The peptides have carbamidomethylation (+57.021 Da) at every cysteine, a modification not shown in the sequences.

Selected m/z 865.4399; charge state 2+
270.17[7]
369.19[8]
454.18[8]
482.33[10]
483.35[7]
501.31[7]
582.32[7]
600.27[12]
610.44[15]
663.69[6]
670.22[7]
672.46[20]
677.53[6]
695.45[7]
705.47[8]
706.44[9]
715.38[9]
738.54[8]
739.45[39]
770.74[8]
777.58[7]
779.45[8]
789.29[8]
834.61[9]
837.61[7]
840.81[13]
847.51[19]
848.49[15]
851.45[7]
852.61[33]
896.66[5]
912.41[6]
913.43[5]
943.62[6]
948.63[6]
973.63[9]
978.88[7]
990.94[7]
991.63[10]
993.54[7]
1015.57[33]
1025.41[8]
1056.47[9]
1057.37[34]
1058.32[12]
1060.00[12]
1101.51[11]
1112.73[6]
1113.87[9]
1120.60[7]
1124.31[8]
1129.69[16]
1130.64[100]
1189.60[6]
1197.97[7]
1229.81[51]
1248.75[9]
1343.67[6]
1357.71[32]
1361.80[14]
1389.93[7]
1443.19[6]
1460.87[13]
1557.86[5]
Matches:
1. TAAEQVDYLEQLVDK[Label:13C(6)15N(2)] (confidence 99%)
PTMs: a heavy SILAC label on K15
Chemical formula: C69[13C]6H120N16[15N]2O28
Calculated monoisotopic mass: 1728.8661 Da
Mass error: -0.5 ppm
Explained intensity: 56%
Bond coverage: 11 of 14
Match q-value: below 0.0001
Protein: Enolase (eno, A6QF85)
Marked peaks: 270.17 = y2; 369.19 = y3; 482.33 = y4; 610.44 = y5; 739.45 = y6; 852.61 = y7; 1015.57 = y8; 1130.64 = y9; 1229.81 = y10; 1357.71 = y11; 779.45 = y13(2+); 501.31 = b5; 600.27 = b6; 715.38 = b7; 991.63 = b9; 1120.60 = b10; 1248.75 = b11; 1361.80 = b12; 1460.87 = b13; 834.61 = y7-H2O; 1112.73 = y9-H2O; 770.74 = y13-H2O(2+); 582.32 = b6-H2O; 973.63 = b9-H2O; 1343.67 = b12-H2O

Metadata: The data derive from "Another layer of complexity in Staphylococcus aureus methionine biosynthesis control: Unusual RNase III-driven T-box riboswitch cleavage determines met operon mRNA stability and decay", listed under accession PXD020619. In terms of species, the sample is from Staphylococcus aureus subsp. aureus str. Newman. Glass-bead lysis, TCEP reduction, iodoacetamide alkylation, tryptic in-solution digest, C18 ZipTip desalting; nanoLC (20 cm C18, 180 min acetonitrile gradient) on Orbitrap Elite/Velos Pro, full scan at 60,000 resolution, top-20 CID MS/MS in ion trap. Sample details: strain: Newman; material: cells; medium: chemically defined medium without methionine; treatment: methionine addition after methionine deprivation; dose: 10 mM methionine. Proteolysis: trypsin. Fragment masses are of low resolution, good to about 0.5 m/z.